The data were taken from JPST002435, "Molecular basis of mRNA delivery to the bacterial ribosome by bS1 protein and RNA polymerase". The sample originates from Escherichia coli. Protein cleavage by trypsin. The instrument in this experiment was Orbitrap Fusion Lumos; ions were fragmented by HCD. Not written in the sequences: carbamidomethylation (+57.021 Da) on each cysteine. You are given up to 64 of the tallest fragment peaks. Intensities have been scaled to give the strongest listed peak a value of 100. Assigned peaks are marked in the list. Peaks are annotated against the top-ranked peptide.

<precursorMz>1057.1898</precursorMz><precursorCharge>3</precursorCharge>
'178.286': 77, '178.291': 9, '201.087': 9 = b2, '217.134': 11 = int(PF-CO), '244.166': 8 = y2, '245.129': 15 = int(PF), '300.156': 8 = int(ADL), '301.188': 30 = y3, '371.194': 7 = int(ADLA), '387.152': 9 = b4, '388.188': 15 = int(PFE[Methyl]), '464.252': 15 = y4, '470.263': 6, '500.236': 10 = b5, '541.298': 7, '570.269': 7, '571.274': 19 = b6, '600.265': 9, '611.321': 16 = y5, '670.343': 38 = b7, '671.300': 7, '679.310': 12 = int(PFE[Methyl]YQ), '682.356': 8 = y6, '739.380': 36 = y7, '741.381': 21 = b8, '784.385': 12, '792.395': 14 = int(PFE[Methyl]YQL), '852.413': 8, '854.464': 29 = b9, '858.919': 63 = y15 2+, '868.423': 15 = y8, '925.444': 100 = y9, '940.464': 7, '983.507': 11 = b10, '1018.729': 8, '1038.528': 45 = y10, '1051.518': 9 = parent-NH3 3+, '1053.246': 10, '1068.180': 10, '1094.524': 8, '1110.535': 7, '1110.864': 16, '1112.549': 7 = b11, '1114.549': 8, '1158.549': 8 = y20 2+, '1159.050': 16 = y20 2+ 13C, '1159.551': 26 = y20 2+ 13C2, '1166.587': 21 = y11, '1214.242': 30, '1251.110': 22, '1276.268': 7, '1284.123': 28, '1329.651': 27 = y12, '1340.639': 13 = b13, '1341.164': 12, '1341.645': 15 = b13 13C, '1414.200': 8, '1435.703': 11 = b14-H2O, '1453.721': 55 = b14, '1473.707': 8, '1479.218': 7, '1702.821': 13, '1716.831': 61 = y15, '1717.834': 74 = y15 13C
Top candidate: AEADLAVALEENNIPFE[Methyl]YQLGEGAFYGPK, 0.85
Monoisotopic mass: 3168.5292 Da; Share of listed intensity explained: 72%; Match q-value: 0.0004; Protein: Threonine--tRNA ligase (thrS, Q8XE27); Organism: Escherichia coli; Precursor neutral mass: 3168.548 Da; Residues whose order the peaks leave open: A1-E2, A3-D4, P15-E17, P28-K29